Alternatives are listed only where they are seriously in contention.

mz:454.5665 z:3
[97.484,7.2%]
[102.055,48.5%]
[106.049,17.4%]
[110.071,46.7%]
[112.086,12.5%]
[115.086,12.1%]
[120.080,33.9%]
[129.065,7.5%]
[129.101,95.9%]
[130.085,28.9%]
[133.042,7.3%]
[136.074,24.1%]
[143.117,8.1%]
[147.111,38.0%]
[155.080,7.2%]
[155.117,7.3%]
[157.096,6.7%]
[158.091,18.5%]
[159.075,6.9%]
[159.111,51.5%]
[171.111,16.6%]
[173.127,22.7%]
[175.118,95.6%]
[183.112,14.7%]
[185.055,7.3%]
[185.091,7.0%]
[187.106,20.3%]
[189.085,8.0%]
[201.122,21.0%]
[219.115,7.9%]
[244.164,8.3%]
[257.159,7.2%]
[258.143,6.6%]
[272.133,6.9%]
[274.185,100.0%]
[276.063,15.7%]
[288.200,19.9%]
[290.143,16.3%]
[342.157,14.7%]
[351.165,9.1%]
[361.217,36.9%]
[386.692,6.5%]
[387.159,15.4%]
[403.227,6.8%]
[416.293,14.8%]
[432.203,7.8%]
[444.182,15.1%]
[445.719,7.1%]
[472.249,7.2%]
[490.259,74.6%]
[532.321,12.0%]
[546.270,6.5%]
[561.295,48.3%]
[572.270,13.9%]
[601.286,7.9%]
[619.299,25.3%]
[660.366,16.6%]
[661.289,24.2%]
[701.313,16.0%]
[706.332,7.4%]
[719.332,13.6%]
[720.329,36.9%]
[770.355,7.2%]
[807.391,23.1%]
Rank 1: KKELDEEESVR (prob. 0.99)
Modifications: none
Formula: C56H96N16O23
Calculated mass: 1360.6834 Da
Precursor mass error: -4.2 ppm
Intensity explained: 39%
Bonds covered: 6 of 10
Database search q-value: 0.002
Protein match: KIF-binding protein (Kifbp, Q6ZPU9)
Location: 345-355
Species: Mus musculus
Order taken from the database: E3-E6
Annotated peaks:
- 102.055: immonium E
- 112.086: immonium R-NH3
- 129.101: b2 2+
- 158.091: y1-NH3
- 175.118: y1
- 257.159: y2-NH3
- 274.185: y2
- 361.217: y3
- 472.249: y4-H2O
- 490.259: y4
- 601.286: y5-H2O
- 619.299: y5

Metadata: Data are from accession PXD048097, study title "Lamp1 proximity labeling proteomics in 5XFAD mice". The biological material was derived from Mus musculus. Recorded for this sample: treatment: proximity labeling with Lamp1 bait. Digested with trypsin. Instrument used: Q Exactive. Fragmentation used: HCD.